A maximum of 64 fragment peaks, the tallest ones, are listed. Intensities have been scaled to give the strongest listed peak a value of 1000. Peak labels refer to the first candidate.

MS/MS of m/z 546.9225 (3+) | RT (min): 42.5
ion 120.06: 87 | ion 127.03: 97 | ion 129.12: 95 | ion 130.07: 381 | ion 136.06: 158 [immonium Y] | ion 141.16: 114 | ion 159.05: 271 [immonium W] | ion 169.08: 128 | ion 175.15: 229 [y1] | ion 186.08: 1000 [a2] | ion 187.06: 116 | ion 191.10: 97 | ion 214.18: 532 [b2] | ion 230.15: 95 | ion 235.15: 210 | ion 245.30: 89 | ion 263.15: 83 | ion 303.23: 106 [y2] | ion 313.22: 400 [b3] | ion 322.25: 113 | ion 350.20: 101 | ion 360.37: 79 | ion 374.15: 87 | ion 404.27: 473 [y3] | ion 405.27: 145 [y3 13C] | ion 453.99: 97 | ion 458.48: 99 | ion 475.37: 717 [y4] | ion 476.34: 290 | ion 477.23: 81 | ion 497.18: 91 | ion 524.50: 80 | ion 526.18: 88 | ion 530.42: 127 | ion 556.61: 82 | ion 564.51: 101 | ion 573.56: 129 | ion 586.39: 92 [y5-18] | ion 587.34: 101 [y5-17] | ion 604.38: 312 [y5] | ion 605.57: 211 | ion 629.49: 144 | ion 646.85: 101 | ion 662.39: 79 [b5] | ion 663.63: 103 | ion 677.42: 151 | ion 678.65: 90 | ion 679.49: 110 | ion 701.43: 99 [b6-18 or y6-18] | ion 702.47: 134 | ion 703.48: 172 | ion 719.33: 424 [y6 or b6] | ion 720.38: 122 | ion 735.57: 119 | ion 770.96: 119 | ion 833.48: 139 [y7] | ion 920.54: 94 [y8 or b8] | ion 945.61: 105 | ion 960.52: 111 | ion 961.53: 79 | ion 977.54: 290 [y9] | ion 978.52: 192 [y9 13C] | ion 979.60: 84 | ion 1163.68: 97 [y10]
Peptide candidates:
1) NVVYWGSNDEATQR [99%]
Modifications: none; Molecular formula: C70H103N21O25; Precursor mass error: +1.4 ppm; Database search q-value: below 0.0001; Protein: Cytochrome p450 superfamily protein (TGME49_315770, S8EQL7); Protein's organism: Toxoplasma gondii

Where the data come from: The sample originates from Toxoplasma gondii. enzyme=trypsin. The spectra were recorded on Orbitrap Eclipse. Low-resolution MS/MS; allow 0.5 m/z on fragment masses.